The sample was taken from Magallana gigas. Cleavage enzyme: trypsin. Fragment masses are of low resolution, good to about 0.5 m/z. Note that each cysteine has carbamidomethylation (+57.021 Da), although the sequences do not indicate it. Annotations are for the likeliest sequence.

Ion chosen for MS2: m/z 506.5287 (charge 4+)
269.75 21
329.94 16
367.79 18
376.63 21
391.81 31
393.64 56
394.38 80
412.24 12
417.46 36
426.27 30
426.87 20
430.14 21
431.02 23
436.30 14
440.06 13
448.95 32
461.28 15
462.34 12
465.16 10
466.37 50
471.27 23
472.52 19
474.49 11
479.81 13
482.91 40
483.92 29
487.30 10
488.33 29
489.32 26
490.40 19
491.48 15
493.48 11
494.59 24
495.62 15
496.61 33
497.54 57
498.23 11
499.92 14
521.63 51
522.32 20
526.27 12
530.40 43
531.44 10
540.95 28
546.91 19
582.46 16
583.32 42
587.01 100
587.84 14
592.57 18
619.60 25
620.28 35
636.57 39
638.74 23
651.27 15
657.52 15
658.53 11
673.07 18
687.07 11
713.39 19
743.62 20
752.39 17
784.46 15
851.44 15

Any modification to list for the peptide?
No.

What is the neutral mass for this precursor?
Multiplying (m/z − 1.00728) by 4 gives a neutral mass of 2022.086 Da.

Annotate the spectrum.
269.75: b4^2+; 391.81: y10^3+; 426.27: b7^2+; 466.37: y8^2+; 482.91: b8^2+; 530.40: y9^2+; 546.91: b9^2+; 582.46: b10^2+; 587.01: y10^2+; 636.57: y11^2+; 651.27: b5; 687.07: y12^2+; 743.62: y13^2+; 752.39: b6; 851.44: b7

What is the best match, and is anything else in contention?
#1 HREDLTVIQASDELLKR (firm)

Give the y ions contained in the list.
y8, y9, y10, y11, y12 and y13.

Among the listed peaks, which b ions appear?
b4, b5, b6, b7, b8, b9 and b10.

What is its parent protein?
Tyrosine-protein phosphatase non-receptor type 9 (CGI_10020162, K1QFA5), residues 105 to 121 (other genes whose proteins hold it: 1).

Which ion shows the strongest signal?
The ion y10^2+ gives the peak at m/z 587.01; it corresponds to the last 10 residues (IQASDELLKR), charge 2+.